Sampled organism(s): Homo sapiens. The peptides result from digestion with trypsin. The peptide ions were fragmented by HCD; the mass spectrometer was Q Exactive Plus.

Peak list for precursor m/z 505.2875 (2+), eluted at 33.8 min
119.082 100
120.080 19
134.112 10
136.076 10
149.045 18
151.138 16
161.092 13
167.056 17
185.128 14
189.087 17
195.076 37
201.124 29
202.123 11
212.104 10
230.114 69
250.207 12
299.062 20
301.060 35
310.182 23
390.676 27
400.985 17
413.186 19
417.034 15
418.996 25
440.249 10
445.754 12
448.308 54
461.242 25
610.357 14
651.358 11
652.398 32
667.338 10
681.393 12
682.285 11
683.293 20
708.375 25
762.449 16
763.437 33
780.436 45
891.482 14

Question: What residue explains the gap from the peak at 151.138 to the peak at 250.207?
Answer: A gap of 99.069 fits valine (V), residue mass 99.068.

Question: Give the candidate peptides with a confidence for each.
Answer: TQQGFPTVK(+4.03) (prob. 99%)

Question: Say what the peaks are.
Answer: 151.138: y1, 250.207: y2, 448.308: y4, 652.398: y6, 230.114: b2, 134.112: y1-NH3, 762.449: y7-H2O, 763.437: y7-NH3, 891.482: y8-NH3, 445.754: y8-H2O²⁺, 212.104: b2-H2O, 120.080: Imm-F

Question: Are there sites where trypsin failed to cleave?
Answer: Count: 0.

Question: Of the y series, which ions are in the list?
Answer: y1, y2, y4 and y6.

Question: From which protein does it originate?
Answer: Nuclear factor of activated T-cells 5 (NFAT5, O94916), residues 309 to 317.